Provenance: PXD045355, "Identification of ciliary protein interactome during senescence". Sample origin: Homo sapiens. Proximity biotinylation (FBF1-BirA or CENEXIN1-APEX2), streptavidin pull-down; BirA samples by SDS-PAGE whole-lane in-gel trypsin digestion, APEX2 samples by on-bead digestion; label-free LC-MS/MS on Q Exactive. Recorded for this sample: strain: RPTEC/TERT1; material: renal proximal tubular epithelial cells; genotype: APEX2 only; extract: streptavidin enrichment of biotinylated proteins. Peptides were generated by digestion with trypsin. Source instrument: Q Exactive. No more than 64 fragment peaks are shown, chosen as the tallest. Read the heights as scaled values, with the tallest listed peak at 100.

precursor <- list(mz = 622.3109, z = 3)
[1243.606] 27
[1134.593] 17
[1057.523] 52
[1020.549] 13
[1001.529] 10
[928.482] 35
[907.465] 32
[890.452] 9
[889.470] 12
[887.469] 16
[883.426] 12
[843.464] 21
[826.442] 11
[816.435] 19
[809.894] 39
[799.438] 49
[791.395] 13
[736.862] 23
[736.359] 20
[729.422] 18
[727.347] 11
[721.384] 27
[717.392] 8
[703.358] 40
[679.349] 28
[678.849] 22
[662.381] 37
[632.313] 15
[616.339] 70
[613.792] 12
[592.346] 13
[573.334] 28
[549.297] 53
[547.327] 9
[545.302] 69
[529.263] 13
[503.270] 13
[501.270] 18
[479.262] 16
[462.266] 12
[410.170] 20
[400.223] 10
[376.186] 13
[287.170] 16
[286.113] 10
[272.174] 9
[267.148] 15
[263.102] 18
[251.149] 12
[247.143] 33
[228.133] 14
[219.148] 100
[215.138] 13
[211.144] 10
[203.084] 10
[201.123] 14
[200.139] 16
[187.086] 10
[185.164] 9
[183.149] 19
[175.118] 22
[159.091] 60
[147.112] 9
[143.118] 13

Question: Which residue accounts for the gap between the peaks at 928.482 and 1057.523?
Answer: Gap: 129.041 | Match: glutamate (E) | Residue mass: 129.043

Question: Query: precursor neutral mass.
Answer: Take the m/z, subtract 1.00728, multiply what remains by 3, and you get 1863.911 Da.

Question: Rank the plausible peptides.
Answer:
  VFFDLWEEHISSSIR (very strong)

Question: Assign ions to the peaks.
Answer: immonium W = 159.09 | y1 = 175.12 | IS internal = 201.12 | a2 = 219.15 | b2 = 247.14 | HI internal = 251.15 | FD internal = 263.10 | FDL internal = 376.19 | y7^2 = 400.22 | FFD internal = 410.17 | y4 = 462.27 | y9^2 = 529.26 | y5 = 549.30 | y10-NH3^2 = 613.79 | y6 = 662.38 | y11^2 = 678.85 | y11^2 13C = 679.35 | y12^2 = 736.36 | y12^2 13C = 736.86 | y7 = 799.44 | y13^2 = 809.89 | y14^2 = 883.43 | y8 = 928.48 | y9 = 1057.52 | y10 = 1243.61
Likely also present: ELVHLEWLNLAGNNLK (3+), giving y1 = 147.11 | b4 = 479.26 | y5 = 545.30 | b5 = 592.35 | y6 = 616.34 | b6 = 721.38 | y7 = 729.42 | y8 = 843.46 | b7 = 907.47 | b8 = 1020.55 | b9 = 1134.59